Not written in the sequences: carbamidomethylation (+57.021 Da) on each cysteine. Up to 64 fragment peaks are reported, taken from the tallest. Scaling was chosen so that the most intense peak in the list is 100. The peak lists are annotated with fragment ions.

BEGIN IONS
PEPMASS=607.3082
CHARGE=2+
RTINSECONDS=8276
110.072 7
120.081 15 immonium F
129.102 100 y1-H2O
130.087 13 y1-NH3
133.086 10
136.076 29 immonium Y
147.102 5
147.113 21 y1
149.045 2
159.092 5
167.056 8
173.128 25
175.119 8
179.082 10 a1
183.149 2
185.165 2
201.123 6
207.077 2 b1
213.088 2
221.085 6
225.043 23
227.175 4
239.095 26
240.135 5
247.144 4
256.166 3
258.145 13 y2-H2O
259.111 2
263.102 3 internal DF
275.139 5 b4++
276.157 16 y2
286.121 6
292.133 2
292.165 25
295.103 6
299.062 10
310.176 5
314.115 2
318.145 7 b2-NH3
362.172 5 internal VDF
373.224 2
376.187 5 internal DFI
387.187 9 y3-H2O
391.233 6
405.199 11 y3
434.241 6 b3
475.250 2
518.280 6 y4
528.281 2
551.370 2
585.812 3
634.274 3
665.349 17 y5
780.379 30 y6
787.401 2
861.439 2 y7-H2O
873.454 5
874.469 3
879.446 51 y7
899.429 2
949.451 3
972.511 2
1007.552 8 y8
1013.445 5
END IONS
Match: (+43.01)-YKVDFIEEK 0.99
PTMs: carbamylation on the N-terminus | Mass error: -0.7 ppm | Backbone bonds with an ion: 8 of 8 | Protein: Large ribosomal subunit protein mL39 (MRPL39, Q9NYK5) | Taxon: Homo sapiens

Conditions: The material is from Homo sapiens. Conditions of this sample: strain: HEK293T; material: cells; method: Q Exactive, data-dependent MS/MS. Peptides were generated by digestion with trypsin. Fragmentation | HCD.